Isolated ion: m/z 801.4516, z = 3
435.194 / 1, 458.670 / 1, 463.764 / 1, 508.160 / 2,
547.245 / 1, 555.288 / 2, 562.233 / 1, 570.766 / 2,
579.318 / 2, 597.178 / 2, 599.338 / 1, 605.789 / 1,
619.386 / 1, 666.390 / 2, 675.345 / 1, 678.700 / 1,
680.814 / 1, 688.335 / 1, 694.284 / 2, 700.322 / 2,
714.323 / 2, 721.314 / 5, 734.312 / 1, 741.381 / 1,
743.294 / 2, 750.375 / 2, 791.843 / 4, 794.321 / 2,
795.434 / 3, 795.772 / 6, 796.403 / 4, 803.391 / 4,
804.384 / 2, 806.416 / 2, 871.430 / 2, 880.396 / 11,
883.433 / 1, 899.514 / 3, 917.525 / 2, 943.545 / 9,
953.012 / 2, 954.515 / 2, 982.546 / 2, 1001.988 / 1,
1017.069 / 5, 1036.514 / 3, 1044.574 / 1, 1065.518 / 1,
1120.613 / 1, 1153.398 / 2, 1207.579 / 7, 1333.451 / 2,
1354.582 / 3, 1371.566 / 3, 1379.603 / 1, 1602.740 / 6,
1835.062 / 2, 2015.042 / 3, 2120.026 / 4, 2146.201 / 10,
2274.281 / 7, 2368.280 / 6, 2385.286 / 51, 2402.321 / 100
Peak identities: 463.76 = y8-NH3²⁺, 795.43 = parent-H2O³⁺, 795.77 = parent-NH3³⁺, 899.51 = b8-NH3, 943.55 = y8, 953.01 = y17²⁺, 1017.07 = y18²⁺, 1044.57 = b9, 2015.04 = b18, 2146.20 = y19, 2274.28 = y20, 2402.32 = parent
Assignment: QQIKAAYLQETGKPLDETLKK
ID confidence: probable
Modified residues: none; Calculated mass: 2401.3217 Da; Precursor error: +4.7 ppm; Share of listed intensity explained: 47%; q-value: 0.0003; Protein: Annexin A1 (ANXA1, P04083); Location: 78-98; Precursor neutral mass: 2401.333 Da; Stretches of unproven order: A5-Q9, E10-K13, P14-T18, L19-K21

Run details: The origin of the sample is Homo sapiens. Sample conditions: material: esophageal biopsy. Peptides were produced with trypsin as the protease. Analysis was carried out on timsTOF Pro 2.